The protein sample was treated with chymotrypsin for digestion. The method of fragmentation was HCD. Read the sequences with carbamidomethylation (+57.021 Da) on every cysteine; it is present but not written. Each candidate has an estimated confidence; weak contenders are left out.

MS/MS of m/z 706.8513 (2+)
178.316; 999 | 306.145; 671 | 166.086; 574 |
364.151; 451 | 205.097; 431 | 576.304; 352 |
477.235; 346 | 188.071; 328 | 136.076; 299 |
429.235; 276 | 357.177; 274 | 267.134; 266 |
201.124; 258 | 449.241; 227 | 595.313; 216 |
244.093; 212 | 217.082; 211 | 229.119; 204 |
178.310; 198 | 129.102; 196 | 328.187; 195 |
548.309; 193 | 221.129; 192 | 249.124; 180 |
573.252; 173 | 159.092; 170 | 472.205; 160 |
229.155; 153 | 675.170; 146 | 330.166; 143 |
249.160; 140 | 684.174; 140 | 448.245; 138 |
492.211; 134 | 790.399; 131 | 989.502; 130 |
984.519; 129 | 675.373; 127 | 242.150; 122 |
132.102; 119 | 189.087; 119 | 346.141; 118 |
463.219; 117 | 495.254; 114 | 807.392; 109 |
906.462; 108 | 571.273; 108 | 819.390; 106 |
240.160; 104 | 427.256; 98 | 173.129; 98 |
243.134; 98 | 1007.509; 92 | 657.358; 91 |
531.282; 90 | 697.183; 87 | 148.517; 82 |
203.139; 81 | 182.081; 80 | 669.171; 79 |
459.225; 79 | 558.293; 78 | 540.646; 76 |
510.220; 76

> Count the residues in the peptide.
It has 12 residues.

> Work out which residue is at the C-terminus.
F, phenylalanine.

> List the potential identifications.
FTDLVVDLQDTF, near certain, 99%

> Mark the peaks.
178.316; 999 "?" | 306.145; 671 "?" | 166.086; 574 "y(1)" |
364.151; 451 "b(3)" | 205.097; 431 "?" | 576.304; 352 "b(5)" |
477.235; 346 "b(4)" | 188.071; 328 "?" | 136.076; 299 "?" |
429.235; 276 "int TDLV" | 357.177; 274 "int DLQ" | 267.134; 266 "y(2)" |
201.124; 258 "?" | 449.241; 227 "a(4)" | 595.313; 216 "?" |
244.093; 212 "?" | 217.082; 211 "?" | 229.119; 204 "?" |
178.310; 198 "?" | 129.102; 196 "?" | 328.187; 195 "int DLV" |
548.309; 193 "a(5)" | 221.129; 192 "a(2)" | 249.124; 180 "b(2)" |
573.252; 173 "?" | 159.092; 170 "?" | 472.205; 160 "int DLQD" |
229.155; 153 "?" | 675.170; 146 "?" | 330.166; 143 "int TDL" |
249.160; 140 "?" | 684.174; 140 "?" | 448.245; 138 "?" |
492.211; 134 "y(4)-H2O" | 790.399; 131 "b(7)" | 989.502; 130 "?" |
984.519; 129 "?" | 675.373; 127 "b(6)" | 242.150; 122 "?" |
132.102; 119 "?" | 189.087; 119 "?" | 346.141; 118 "b(3)-H2O" |
463.219; 117 "?" | 495.254; 114 "?" | 807.392; 109 "?" |
906.462; 108 "?" | 571.273; 108 "?" | 819.390; 106 "y(7)-H2O" |
240.160; 104 "?" | 427.256; 98 "int DLVV" | 173.129; 98 "?" |
243.134; 98 "?" | 1007.509; 92 "?" | 657.358; 91 "b(6)-H2O" |
531.282; 90 "?" | 697.183; 87 "?" | 148.517; 82 "?" |
203.139; 81 "?" | 182.081; 80 "?" | 669.171; 79 "?" |
459.225; 79 "b(4)-H2O" | 558.293; 78 "b(5)-H2O" | 540.646; 76 "?" |
510.220; 76 "y(4)"

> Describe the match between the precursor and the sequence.
The computed m/z is 706.8508; the error is therefore +0.7 ppm.